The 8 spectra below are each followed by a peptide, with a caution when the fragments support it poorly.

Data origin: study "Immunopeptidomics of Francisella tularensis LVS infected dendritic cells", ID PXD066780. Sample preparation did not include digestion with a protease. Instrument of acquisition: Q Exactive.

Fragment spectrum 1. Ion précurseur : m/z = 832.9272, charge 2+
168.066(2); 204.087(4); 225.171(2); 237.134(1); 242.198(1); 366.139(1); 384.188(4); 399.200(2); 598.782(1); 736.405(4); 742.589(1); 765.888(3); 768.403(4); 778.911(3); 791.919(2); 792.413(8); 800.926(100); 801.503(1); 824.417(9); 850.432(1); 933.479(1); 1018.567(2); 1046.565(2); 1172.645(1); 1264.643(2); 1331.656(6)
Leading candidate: RLPYTASSGLM[+15.9949]APRE
Est. probability: 60%
Other possibilities: other, probability 40%
Assignments: 933.479 is b9 | 1046.565 is b10 | 1264.643 is b12 | 384.188 is y3-NH3 | 1331.656 is y13-CH4SO | 242.198 is a2 | 1018.567 is a10 | 800.926 is prec-CH4SO^2+ | 824.417 is prec-NH3^2+

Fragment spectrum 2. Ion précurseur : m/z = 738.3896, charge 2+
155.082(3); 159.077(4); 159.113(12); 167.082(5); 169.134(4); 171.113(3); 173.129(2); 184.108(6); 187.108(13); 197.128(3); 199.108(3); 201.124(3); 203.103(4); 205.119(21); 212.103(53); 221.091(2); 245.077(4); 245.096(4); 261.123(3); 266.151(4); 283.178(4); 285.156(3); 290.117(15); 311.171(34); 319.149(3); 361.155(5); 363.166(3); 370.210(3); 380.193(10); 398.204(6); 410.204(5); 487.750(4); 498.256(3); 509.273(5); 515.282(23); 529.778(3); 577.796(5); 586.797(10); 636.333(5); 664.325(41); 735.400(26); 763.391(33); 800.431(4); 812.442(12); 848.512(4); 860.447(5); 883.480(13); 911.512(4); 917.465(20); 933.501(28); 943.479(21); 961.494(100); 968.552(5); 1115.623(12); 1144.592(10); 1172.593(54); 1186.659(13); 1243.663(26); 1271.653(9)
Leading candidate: TGMAFRVPTPNVSV
Est. probability: 99%
Other possibilities: none
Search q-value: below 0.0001
Assignments: 205.119 is y2 | 515.282 is y5 | 968.552 is y9 | 1115.623 is y10 | 1186.659 is y11 | 159.077 is b2 | 290.117 is b3 | 361.155 is b4 | 664.325 is b6 | 763.391 is b7 | 860.447 is b8 | 961.494 is b9 | 529.778 is b10^2+ | 1172.593 is b11 | 586.797 is b11^2+ | 1271.653 is b12 | 636.333 is b12^2+ | 187.108 is y2-H2O | 498.256 is y5-NH3 | 943.479 is b9-H2O | 577.796 is b11-H2O^2+ | 735.400 is a7 | 933.501 is a9 | 1144.592 is a11 | 1243.663 is a12 | 169.134 is int. VP-CO | 171.113 is int. PT-CO | 184.108 is int. PN-CO | 197.128 is int. VP | 199.108 is int. PT | 212.103 is int. PN | 311.171 is int. PNV | 398.204 is int. PNVS | 410.204 is int. PTPN | 509.273 is int. PTPNV

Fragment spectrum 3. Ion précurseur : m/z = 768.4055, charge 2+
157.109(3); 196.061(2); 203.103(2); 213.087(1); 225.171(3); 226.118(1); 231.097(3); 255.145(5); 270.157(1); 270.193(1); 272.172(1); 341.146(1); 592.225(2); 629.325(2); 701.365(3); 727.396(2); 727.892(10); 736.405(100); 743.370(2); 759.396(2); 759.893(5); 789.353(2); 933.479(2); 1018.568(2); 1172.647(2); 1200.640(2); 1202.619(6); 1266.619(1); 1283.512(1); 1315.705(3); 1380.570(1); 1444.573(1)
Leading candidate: RLPYTASSGLM[+15.9949]APR
Est. probability: 60%
Other possibilities: other, probability 40%
Assignments: 272.172 is y2 | 1266.619 is y12 | 270.193 is b2 | 933.479 is b9 | 157.109 is y1-H2O | 255.145 is y2-NH3 | 1202.619 is y12-CH4SO | 1315.705 is y13-CH4SO | 1200.640 is b12-CH4SO | 736.405 is prec-CH4SO^2+ | 759.396 is prec-H2O^2+ | 759.893 is prec-NH3^2+

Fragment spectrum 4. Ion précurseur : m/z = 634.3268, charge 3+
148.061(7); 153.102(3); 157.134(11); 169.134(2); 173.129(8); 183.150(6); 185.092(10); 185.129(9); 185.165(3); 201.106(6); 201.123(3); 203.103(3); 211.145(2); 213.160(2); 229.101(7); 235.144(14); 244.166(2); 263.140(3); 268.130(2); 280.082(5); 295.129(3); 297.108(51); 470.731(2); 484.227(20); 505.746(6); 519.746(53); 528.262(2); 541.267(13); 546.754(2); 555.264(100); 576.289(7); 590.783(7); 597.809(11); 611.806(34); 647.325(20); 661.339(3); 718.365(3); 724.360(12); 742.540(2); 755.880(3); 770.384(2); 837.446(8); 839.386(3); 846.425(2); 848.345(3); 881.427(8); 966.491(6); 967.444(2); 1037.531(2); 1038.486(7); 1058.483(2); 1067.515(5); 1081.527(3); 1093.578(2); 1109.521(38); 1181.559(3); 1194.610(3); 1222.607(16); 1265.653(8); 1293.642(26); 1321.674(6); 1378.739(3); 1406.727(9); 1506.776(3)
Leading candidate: LAPMYYRGAQAAIVVYD
Est. probability: 90%
Other possibilities: none
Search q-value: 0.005
Assignments: 297.108 is y2 | 185.129 is b2 | 576.289 is b5 | 1222.607 is b11 | 611.806 is b11^2+ | 1293.642 is b12 | 647.325 is b12^2+ | 1406.727 is b13 | 157.134 is a2 | 1194.610 is a11 | 1265.653 is a12 | 1378.739 is a13

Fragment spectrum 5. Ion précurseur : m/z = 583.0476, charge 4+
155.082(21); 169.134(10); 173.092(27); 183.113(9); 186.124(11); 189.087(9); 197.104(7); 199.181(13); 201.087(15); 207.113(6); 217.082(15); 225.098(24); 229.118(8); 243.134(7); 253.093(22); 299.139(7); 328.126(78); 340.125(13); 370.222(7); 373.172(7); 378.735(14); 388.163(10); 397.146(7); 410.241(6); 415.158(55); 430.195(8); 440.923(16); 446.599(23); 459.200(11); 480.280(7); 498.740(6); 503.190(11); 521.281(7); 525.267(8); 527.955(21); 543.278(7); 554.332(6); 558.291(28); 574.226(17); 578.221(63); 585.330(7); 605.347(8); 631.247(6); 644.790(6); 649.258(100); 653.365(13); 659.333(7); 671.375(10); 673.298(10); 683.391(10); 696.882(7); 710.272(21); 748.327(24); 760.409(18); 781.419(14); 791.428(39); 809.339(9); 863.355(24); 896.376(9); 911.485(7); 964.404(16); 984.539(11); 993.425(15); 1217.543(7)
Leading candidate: KDEGKLLEAKGPVTDVAYSHDG
Est. probability: 99%
Other possibilities: none
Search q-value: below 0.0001
Protein match: WD repeat-containing protein 1 (Wdr1, O88342)
Assignments: 328.126 is y3 | 415.158 is y4 | 578.221 is y5 | 649.258 is y6 | 748.327 is y7 | 863.355 is y8 | 964.404 is y9 | 1217.543 is y12 | 373.172 is b3 | 430.195 is b4 | 558.291 is b5 | 671.375 is b6 | 984.539 is b9 | 585.330 is b11^2+ | 683.391 is b13^2+ | 791.428 is b15^2+ | 527.955 is b15^3+ | 397.146 is y4-H2O | 631.247 is y6-H2O | 653.365 is b6-H2O | 155.082 is int. GP | 173.092 is int. EA-CO | 186.124 is int. GK | 189.087 is int. TD-CO | 197.104 is int. SH-CO | 201.087 is int. EA | 217.082 is int. TD | 225.098 is int. SH | 243.134 is int. LE | 253.093 is int. HD | 340.125 is int. SHD | 388.163 is int. YSH | 459.200 is int. AYSH | 503.190 is int. YSHD

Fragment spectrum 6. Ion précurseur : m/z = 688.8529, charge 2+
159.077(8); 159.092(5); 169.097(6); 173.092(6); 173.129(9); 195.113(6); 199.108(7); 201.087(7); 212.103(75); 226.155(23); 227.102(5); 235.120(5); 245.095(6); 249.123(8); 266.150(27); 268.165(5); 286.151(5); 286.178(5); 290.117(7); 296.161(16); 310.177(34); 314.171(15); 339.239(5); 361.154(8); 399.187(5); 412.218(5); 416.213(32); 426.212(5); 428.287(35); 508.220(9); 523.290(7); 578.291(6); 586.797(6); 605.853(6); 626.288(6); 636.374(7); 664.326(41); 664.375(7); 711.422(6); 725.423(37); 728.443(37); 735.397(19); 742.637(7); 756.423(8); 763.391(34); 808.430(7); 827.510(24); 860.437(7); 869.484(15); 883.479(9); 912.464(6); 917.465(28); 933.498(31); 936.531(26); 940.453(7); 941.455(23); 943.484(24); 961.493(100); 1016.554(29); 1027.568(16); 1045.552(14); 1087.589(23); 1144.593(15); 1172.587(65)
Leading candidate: TGMAFRVPTPNVS
Est. probability: 99%
Other possibilities: none
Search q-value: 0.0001
Assignments: 416.213 is y4 | 869.484 is y8 | 1016.554 is y9 | 1087.589 is y10 | 159.077 is b2 | 290.117 is b3 | 361.154 is b4 | 508.220 is b5 | 664.326 is b6 | 763.391 is b7 | 860.437 is b8 | 961.493 is b9 | 1172.587 is b11 | 586.797 is b11^2+ | 399.187 is y4-NH3 | 943.484 is b9-H2O | 735.397 is a7 | 933.498 is a9 | 1144.593 is a11 | 296.161 is int. PTP | 412.218 is int. TPNV

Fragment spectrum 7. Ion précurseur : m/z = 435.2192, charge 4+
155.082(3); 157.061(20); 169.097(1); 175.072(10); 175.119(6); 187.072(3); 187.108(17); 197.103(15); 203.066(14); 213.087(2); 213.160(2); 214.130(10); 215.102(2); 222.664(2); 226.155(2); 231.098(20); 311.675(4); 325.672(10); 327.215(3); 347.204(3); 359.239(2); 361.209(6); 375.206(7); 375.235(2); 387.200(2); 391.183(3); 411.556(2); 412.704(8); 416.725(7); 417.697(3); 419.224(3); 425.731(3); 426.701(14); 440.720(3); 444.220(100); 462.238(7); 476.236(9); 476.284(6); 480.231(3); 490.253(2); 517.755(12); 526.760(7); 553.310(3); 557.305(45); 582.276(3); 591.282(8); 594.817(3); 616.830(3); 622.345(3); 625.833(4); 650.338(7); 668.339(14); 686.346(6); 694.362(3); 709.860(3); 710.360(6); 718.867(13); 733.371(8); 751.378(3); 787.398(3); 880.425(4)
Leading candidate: SDVGEHRAVTELGRPD
Est. probability: 99%
Other possibilities: none
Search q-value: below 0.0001
Assignments: 231.098 is y2 | 387.200 is y3 | 444.220 is y4 | 557.305 is y5 | 686.346 is y6 | 787.398 is y7 | 625.833 is y11^2+ | 718.867 is y13^2+ | 203.066 is b2 | 391.183 is b7^2+ | 426.701 is b8^2+ | 476.236 is b9^2+ | 526.760 is b10^2+ | 591.282 is b11^2+ | 213.087 is y2-H2O | 668.339 is y6-H2O | 616.830 is y11-H2O^2+ | 709.860 is y13-H2O^2+ | 710.360 is y13-NH3^2+ | 417.697 is b8-H2O^2+ | 517.755 is b10-H2O^2+ | 582.276 is b11-H2O^2+ | 175.072 is a2 | 187.072 is int. GE | 187.108 is int. DV-CO | 214.130 is int. GR | 215.102 is int. DV | 327.215 is int. RAV | 480.231 is int. GEHR

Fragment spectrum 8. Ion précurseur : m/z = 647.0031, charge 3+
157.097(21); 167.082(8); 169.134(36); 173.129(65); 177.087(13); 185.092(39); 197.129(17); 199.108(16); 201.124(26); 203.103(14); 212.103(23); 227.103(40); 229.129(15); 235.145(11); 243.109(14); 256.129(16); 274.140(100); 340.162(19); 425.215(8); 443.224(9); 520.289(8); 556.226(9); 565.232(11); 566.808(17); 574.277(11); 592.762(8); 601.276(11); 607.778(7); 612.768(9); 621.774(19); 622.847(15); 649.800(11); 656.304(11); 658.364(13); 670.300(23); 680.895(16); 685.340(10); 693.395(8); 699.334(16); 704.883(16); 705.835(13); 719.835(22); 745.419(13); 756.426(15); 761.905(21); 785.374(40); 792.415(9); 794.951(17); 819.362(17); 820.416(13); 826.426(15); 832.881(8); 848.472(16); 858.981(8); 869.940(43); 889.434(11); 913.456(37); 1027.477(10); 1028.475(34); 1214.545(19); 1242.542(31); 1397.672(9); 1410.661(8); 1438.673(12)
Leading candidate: LSSENYISPRTLTSQSR
Est. probability: 90%
Other possibilities: none
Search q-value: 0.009
Protein match: E3 ubiquitin-protein ligase MARCHF7 (Marchf7, Q9WV66)
Assignments: 792.415 is y7 | 566.808 is y10^2+ | 704.883 is y12^2+ | 761.905 is y13^2+ | 826.426 is y14^2+ | 869.940 is y15^2+ | 913.456 is y16^2+ | 201.124 is b2 | 173.129 is a2